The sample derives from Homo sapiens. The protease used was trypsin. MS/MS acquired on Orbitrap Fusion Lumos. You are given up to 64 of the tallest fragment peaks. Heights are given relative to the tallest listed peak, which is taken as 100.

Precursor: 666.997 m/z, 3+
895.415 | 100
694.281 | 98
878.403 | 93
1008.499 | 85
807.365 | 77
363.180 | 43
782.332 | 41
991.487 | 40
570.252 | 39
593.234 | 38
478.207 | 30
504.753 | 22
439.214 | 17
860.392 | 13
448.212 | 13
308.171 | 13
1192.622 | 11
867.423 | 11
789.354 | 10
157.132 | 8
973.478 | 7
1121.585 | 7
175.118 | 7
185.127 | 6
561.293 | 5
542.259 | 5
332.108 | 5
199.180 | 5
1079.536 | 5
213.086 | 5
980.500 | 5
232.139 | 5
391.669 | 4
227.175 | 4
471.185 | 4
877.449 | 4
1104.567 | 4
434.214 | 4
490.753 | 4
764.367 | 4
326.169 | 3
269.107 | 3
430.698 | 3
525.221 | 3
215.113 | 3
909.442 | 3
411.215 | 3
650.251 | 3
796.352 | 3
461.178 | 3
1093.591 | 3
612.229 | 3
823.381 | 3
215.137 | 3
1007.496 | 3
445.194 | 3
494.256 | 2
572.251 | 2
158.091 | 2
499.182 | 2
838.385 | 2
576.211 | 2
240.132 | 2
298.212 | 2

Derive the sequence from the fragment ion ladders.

Precursor: m/z 666.997; charge: 3+; neutral mass: 1997.969 Da.

The y series goes from the C-terminus, and its starting value is water plus a proton (19.018):
y1 175.118: +156.100 = R
y2 232.139: +57.021 = G
y3 363.180: +131.041 = M
y4 478.207: +115.027 = D
y5 593.234: +115.027 = D
y6 694.281: +101.047 = T
y7 807.365: +113.084 = L/I
y8 878.403: +71.038 = A
y9 991.487: +113.084 = L/I
y10 1104.567: +113.080 = L/I
Interval from the last y ion to the full peptide (MH+): 894.41 = an unassigned stretch

The b ions, taken from the N-terminus, build up from a proton (1.007):
b 308.171: +307.164 = an unassigned stretch
b 439.214: +131.043 = M
b 570.252: +131.038 = M
b 782.332: +212.080 = a gap that may be D + P (this step gives no order)
b 895.415: +113.083 = L/I
b 1008.499: +113.084 = L/I
b 1121.585: +113.086 = L/I
b 1192.622: +71.037 = A

What the steps support is [307.164 Da]MM[212.080 Da]LLLALTDDMGR; they leave the rest open. L is written for L/I.

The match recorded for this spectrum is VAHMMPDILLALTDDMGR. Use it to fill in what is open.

- VAH: calculated 307.164, observed 307.164
- PD: calculated 212.080, observed 212.080
Calculated mass 1997.974 Da; observed 1997.969 Da.

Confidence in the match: very high
Fragment matches:
895.415 b8
694.281 y6
878.403 y8
1008.499 b9
807.365 y7
363.180 y3
782.332 b7
991.487 y9
570.252 b5
593.234 y5
478.207 y4
504.753 b9++
439.214 b4
860.392 y8-H2O
448.212 b8++
308.171 b3
1192.622 b11
867.423 a8
789.354 y7-H2O
157.132 LA-CO internal
973.478 y9-H2O
1121.585 b10
175.118 y1
185.127 LA internal
561.293 b10++
542.259 a5
332.108 TDD internal
199.180 IL-CO internal
213.086 PD internal
980.500 a9
232.139 y2
391.669 b7++
227.175 IL internal
471.185 AHMM internal
1104.567 y10
326.169 PDI internal
269.107 HM internal
430.698 y8-H2O++
215.113 y2-NH3
411.215 a4
461.178 y4-NH3
1093.591 a10
215.137 LT internal
445.194 LTDD internal
158.091 y1-NH3
576.211 y5-NH3
298.212 LLA internal